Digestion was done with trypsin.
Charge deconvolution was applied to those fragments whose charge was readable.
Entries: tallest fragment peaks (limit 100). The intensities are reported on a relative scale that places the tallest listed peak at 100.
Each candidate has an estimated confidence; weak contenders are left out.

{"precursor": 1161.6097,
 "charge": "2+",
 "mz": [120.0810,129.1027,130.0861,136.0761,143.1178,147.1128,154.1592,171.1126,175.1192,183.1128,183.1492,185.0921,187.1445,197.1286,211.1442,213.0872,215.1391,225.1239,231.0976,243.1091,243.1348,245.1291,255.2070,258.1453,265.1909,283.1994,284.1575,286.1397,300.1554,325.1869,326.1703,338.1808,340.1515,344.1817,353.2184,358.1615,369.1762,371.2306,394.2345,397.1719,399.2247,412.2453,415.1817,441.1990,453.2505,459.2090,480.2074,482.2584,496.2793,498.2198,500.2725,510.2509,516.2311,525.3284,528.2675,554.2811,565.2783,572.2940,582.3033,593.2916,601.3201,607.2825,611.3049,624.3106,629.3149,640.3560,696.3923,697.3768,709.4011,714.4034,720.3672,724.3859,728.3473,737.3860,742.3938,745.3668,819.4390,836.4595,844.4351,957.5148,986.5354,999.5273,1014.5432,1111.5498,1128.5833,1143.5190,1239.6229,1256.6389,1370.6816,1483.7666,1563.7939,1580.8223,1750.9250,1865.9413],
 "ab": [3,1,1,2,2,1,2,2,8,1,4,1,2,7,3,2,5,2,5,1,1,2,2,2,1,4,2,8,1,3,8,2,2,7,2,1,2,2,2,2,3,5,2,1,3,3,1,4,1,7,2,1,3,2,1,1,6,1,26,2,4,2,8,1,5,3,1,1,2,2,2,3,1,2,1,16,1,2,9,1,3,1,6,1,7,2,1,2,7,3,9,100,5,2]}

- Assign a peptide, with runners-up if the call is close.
  LTELDGIPLNQNGIVYPFYR [very strong]

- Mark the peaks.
  immonium F: 120.08
immonium Y: 136.08
internal-GI-CO: 143.12
internal-GI: 171.11
y1: 175.12
internal-IP-CO: 183.15
a2: 187.14
b2-H2O: 197.13
internal-IP: 211.14
internal-TE-H2O: 213.09
b2: 215.14
internal-EL-H2O: 225.12
internal-TE: 231.10
internal-NQ: 243.11
internal-EL: 243.13
internal-PF: 245.13
internal-LDG: 286.14
internal-PLN: 325.19
b3-H2O: 326.17
y2: 338.18
internal-ELD-H2O: 340.15
b3: 344.18
internal-ELD: 358.16
internal-LDGI: 399.22
internal-ELDG: 415.18
internal-TELD: 459.21
b5-H2O: 554.28
y4-NH3: 565.28
b5: 572.29
y4: 582.30
a6: 601.32
b6-H2O: 611.30
internal-PLNQNG: 624.31
b6: 629.31
a7: 714.40
b7-H2O: 724.39
y5-NH3: 728.35
b7: 742.39
y5: 745.37
y6: 844.44
y7: 957.51
y8: 1014.54
y9-NH3: 1111.55
y9: 1128.58
y10-NH3: 1239.62
y10: 1256.64
y11: 1370.68
y12: 1483.77
y13-NH3: 1563.79
y13: 1580.82
y15: 1750.93
y16: 1865.94

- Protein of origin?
  Nuclear RNA export factor 2 (LOC118278151, A0A2H1X0L0, Spodoptera frugiperda), residues 266 to 285.

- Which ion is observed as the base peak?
  The peak at m/z 1580.8223 is assigned to y13, which represents the last 13 residues (PLNQNGIVYPFYR), charge 1+.

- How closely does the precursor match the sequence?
  A theoretical m/z of 1161.6101 puts the error at -0.3 ppm.

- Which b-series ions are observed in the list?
  b2, b3, b5, b6 and b7.